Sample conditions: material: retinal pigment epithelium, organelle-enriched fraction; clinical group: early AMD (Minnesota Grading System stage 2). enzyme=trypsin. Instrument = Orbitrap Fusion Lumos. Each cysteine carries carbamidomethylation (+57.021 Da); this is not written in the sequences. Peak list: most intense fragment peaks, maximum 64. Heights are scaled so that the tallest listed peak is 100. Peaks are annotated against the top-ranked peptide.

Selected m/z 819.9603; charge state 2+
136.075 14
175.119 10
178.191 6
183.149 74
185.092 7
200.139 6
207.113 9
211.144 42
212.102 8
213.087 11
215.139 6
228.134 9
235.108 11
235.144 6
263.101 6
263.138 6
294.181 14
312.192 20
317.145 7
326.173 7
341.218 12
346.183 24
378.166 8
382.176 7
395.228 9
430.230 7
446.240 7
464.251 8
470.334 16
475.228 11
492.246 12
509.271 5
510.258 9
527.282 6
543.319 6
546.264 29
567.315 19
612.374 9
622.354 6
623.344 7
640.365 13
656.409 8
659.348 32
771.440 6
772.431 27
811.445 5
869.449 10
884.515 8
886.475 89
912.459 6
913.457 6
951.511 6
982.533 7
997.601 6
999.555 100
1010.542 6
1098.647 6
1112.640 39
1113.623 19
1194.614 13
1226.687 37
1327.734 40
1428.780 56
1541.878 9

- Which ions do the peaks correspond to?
  175.119,y1+
346.183,y3+
475.228,y4+
546.264,y5+
659.348,y6+
772.431,y7+
886.475,y8+
999.555,y9+
1112.640,y10+
1226.687,y11+
1327.734,y12+
1428.780,y13+
1541.878,y14+
771.440,y14++
211.144,b2+
312.192,b3+
527.282,b5+
640.365,b6+
869.449,y8-NH3+
982.533,y9-NH3+
294.181,b3-H2O+
395.228,b4-H2O+
509.271,b5-H2O+
510.258,b5-NH3+
622.354,b6-H2O+
623.344,b6-NH3+
183.149,a2+
612.374,a6+
811.445,parent-NH3++
200.139,NL-CO internal
215.139,LT internal
228.134,NL internal
317.145,TTN internal
341.218,NLI internal
430.230,LTTN internal

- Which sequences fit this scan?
  1. PLTTNLINLLAENGR | 99%

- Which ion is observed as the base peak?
  m/z 999.555 = y9+; the last 9 residues (INLLAENGR), charge 1+.

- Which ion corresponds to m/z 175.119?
  The identity of the m/z 175.119 peak is y1+: the last residue (R), charge 1+.